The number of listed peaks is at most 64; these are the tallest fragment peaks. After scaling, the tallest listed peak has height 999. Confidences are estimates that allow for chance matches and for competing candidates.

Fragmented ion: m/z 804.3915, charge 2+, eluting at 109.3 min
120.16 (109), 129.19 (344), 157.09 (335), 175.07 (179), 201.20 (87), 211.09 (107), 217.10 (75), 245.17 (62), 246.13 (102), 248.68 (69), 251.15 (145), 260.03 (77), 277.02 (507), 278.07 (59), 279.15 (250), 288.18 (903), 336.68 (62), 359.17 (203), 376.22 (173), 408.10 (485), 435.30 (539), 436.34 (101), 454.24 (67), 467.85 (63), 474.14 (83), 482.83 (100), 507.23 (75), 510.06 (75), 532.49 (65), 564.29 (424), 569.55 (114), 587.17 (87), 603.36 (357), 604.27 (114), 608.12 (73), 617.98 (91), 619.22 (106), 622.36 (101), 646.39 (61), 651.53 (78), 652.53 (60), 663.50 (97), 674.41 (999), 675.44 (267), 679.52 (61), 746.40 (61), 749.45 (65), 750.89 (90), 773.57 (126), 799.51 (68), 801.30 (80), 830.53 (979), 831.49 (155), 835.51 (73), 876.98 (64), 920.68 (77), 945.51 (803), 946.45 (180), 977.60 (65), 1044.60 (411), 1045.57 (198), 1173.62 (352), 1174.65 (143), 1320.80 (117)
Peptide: (carb)-IMFEVDGVAEDIAR [90%]
Modified residues: carbamylation on the N-terminus
Calculated monoisotopic mass: 1606.7661 Da
Precursor mass error: +1.5 ppm
Intensity explained: 69%
From protein: Large ribosomal subunit protein uL16 (rplP, A9W4Q8)
Protein positions: 102-115
Protein's organism: Methylorubrum extorquens
Observed mass: 1606.768 Da
Stretches of unproven order: E10-D11
Fragment ions:
| m/z | ion |
|---|---|
| 674.41 | y6+ |
| 830.53 | y8+ |
| 288.18 | b2+ |
| 945.51 | y9+ |
| 435.30 | b3+ |
| 564.29 | b4+ |
| 1044.60 | y10+ |
| 603.36 | y5+ |
| 1173.62 | y11+ |
| 129.19 | a1+ |
| 157.09 | b1+ |
| 675.44 | y6+ isotope |
| 359.17 | y3+ |
| 1045.57 | y10+ isotope |
| 946.45 | y9+ isotope |
| 175.07 | y1+ |
| 831.49 | y8+ isotope |
| 1174.65 | y11+ isotope |
| 773.57 | y7+ |
| 1320.80 | y12+ |
| 604.27 | y5+ isotope |
| 120.16 | immonium F |
| 246.13 | y2+ |
| 436.34 | b3+ isotope |
| 663.50 | b5+ |
| 835.51 | b7+ |
| 977.60 | a9+ |
| 646.39 | b5-NH3+ |

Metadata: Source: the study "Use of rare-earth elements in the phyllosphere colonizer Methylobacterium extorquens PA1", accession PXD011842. Species sampled: Methylorubrum extorquens PA1. Recorded for this sample: strain: PA1; material: bacterial cells. enzyme=trypsin. Instrument used: Orbitrap Fusion. Fragmentation used: HCD. Expect fragment mass errors of up to 0.5 m/z.